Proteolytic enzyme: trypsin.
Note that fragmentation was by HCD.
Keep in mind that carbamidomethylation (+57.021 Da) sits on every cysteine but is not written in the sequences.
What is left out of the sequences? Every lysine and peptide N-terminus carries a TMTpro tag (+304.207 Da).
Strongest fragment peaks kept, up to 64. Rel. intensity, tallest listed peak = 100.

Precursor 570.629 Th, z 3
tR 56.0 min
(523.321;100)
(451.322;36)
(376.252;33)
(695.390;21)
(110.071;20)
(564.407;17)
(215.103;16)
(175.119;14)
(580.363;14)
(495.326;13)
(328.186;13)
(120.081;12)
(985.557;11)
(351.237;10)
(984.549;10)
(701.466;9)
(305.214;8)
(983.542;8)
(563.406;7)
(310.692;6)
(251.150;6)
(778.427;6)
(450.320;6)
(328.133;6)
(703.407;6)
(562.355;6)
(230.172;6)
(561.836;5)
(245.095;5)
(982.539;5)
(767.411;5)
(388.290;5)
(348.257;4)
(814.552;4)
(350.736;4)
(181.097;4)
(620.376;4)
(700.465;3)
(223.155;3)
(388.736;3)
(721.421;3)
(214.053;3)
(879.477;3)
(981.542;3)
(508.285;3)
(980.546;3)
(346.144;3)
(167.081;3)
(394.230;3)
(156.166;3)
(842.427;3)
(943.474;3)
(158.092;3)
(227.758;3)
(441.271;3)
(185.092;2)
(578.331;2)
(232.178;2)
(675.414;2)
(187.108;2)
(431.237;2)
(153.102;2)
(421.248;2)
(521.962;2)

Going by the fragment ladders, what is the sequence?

The precursor's neutral mass is 1708.865 Da, given m/z 570.629 and charge 3+.

y fragments, read from the C-terminus, starting with one water and one proton (19.018):
y1 451.322: +432.304 = K(+304.21)
y2 580.363: +129.041 = E
y3 695.390: +115.027 = D
y4 842.427: +147.037 = M(+15.99)
y5 943.474: +101.047 = T
Final y -> MH+: 766.40 = an unassigned stretch

We read the b series from the N-terminus, starting from a proton (1.007):
b1 376.252: +375.245 = A with the terminal +304.21
b2 523.321: +147.069 = F
b3 620.376: +97.055 = P
b4 767.411: +147.035 = M(+15.99)

The matching peptide is AFPM(ox)TM(ox)DEK; 1708.866 Da is its calculated mass.

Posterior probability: 99%
Peak assignments: imm F (120.081), internal-PM(ox) (245.095), tag ion (305.214), internal-PM(ox)T-18 (328.133), internal-PM(ox)T (346.144), a1 (348.257), b1 (376.252), y1 (451.322), a2 (495.326), b2 (523.321), y2-18 (562.355), y2 (580.363), b3 (620.376), y3 (695.390), b4-64 (703.407), b4 (767.411), y4-64 (778.427), y4 (842.427), y5-64 (879.477), y5 (943.474)